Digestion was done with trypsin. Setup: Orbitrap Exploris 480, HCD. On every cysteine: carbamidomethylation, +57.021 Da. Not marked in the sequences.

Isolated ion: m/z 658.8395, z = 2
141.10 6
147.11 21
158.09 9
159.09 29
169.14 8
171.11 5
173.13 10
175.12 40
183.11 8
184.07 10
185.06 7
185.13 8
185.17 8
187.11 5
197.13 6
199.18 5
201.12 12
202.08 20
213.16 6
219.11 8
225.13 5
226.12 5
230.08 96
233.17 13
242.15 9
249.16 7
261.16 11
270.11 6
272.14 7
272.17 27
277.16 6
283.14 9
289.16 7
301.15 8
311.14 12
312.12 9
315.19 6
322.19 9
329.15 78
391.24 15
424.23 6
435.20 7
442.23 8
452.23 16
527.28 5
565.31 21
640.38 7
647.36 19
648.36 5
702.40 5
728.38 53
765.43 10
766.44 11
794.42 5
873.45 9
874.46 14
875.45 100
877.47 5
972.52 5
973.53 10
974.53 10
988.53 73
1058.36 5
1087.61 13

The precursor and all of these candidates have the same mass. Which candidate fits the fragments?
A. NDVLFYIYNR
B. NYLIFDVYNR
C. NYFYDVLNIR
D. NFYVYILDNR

NDVLFYIYNR, option A. For the b and y ions, the match counts are 11 for A, 3 for B, 1 for C and 2 for D.

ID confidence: near certain
What each peak is: 875.45 is y6 | 230.08 is b2 | 329.15 is b3 | 988.53 is y7 | 728.38 is y5 | 175.12 is y1 | 565.31 is y4 | 202.08 is a2 | 452.23 is y3 | 233.17 is int LF-CO | 1087.61 is y8 | 311.14 is b3-H2O | 261.16 is int LF | 158.09 is y1-NH3 | 312.12 is b3-NH3 | 185.17 is int VL-CO | 301.15 is a3 | 442.23 is b4 | 289.16 is y2 | 272.14 is y2-NH3 | 435.20 is y3-NH3 | 249.16 is int YI-CO | 424.23 is int LFY | 213.16 is int VL | 277.16 is int YI